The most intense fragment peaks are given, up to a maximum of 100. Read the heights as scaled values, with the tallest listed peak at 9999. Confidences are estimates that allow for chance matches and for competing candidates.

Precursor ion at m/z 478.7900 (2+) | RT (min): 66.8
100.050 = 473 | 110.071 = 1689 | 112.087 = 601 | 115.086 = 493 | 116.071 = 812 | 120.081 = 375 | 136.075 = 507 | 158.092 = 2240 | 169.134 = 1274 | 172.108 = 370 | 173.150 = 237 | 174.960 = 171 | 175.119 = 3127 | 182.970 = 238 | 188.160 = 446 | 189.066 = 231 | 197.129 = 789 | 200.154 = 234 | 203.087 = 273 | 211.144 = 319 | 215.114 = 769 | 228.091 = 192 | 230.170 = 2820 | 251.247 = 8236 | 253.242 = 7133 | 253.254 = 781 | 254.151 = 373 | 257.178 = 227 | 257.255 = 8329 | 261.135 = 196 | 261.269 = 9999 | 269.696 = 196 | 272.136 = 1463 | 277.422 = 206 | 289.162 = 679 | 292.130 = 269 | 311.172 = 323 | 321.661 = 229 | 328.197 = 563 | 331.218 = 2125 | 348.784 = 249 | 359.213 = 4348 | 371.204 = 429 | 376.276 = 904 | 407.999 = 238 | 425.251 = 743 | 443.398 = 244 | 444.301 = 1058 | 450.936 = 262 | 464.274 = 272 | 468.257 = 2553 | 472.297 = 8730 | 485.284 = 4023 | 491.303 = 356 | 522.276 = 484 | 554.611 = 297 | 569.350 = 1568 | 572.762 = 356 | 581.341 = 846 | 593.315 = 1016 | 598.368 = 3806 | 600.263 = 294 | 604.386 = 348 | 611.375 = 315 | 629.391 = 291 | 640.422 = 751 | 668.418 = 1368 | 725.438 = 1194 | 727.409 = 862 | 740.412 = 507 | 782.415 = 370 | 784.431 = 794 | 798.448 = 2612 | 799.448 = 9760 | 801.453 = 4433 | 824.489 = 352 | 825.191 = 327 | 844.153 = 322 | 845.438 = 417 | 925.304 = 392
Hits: {"(+229.16)-ELPVGGR": 0.98}
PTMs: a TMT 6/10/11-plex tag on the N-terminus
Calculated mass: 955.5654 Da
Precursor mass error: +0.1 ppm
Matched intensity: 38%
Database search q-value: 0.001
Precursor neutral mass: 955.565 Da
Order taken from the database: none
Fragment ions: 472.30 -> b(2) | 359.21 -> b(1) | 485.28 -> y(5) | 598.37 -> y(6) | 175.12 -> y(1) | 230.17 -> tag ion | 468.26 -> y(5)-NH3 | 158.09 -> y(1)-NH3 | 331.22 -> a(1) | 569.35 -> b(3) | 272.14 -> y(3)-NH3 | 668.42 -> b(4) | 725.44 -> b(5) | 444.30 -> a(2) | 581.34 -> y(6)-NH3 | 215.11 -> y(2)-NH3 | 640.42 -> a(4) | 289.16 -> y(3) | 112.09 -> imm(R-NH3) | 371.20 -> y(4)-NH3 | 254.15 -> int. PVG | 311.17 -> int. PVGG

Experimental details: Taxonomy: Mytilus galloprovincialis. Gill proteins extracted in urea/thiourea/CHAPS, pooled (4 gills), acetone-precipitated, reduced, alkylated, trypsin-digested, TMT6plex-labelled, high-pH reversed-phase fractionated (8 fractions); nanoLC-MS/MS on an LTQ Orbitrap Elite. Experimental condition: run type: fraction series; material: gills; mixed conditions: control, solvent control (acetone) and TDCPP 10 µg/L at 7 and 28 days; extract: high pH reversed-phase peptide fraction; fraction: fraction 3. Proteins were subjected to digestion with trypsin. Data acquired on LTQ Orbitrap Elite.